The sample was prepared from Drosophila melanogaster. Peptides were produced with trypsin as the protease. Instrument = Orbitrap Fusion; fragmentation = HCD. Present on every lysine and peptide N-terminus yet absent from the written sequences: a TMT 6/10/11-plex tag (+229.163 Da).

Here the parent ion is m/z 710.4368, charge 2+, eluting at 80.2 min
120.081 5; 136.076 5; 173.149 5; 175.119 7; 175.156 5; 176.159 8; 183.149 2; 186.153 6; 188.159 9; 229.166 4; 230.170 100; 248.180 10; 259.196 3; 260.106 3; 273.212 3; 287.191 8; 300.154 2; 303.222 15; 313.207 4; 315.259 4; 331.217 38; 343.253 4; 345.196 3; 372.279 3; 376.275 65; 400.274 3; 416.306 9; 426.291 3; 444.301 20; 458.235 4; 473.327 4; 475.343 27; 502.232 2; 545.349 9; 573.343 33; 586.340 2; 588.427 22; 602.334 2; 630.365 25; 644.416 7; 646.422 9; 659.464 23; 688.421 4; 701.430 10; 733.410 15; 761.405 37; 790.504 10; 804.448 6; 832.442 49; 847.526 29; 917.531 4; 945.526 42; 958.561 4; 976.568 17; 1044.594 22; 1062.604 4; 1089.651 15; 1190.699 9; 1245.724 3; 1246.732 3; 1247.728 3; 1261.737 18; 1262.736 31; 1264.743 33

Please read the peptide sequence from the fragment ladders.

Neutral precursor mass: 1418.859 Da, from m/z 710.4368 at charge 2+.

y series, read from the C-terminus, beginning at water plus a proton (19.018):
y1 376.275: +357.257 = K(+229.16)
y2 475.343: +99.068 = V
y3 588.427: +113.084 = L/I
y4 659.464: +71.037 = A
y5 790.504: +131.040 = M
y6 847.526: +57.022 = G
y7 976.568: +129.042 = E
y8 1089.651: +113.083 = L/I
Last y ion to whole peptide (MH+): 330.22 = T with the terminal +229.16

b series from the N-terminal end, starting value H+ (1.007):
b1 331.217: +330.210 = T with the terminal +229.16
b2 444.301: +113.084 = L/I
b3 573.343: +129.042 = E
b4 630.365: +57.022 = G
b5 761.405: +131.040 = M
b6 832.442: +71.037 = A
b7 945.526: +113.084 = L/I
b8 1044.594: +99.068 = V
Difference between MH+ less water and the last b ion: 357.26 = K(+229.16)

Matched to TLEGMALVK, 1418.857 Da calc. The masses do not tell L from I, so that choice is not read from the ladders.

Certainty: 99%
Fragment annotation:
230.170 tag ion
260.106 GMA internal
300.154 LEG internal
303.222 a1
331.217 b1
376.275 y1
416.306 a2
426.291 b2-H2O
444.301 b2
475.343 y2
545.349 a3
573.343 b3
588.427 y3
630.365 b4
659.464 y4
701.430 parent-H2O++
733.410 a5
761.405 b5
790.504 y5
804.448 a6
832.442 b6
847.526 y6
917.531 a7
945.526 b7
958.561 y7-H2O
976.568 y7
1044.594 b8
1089.651 y8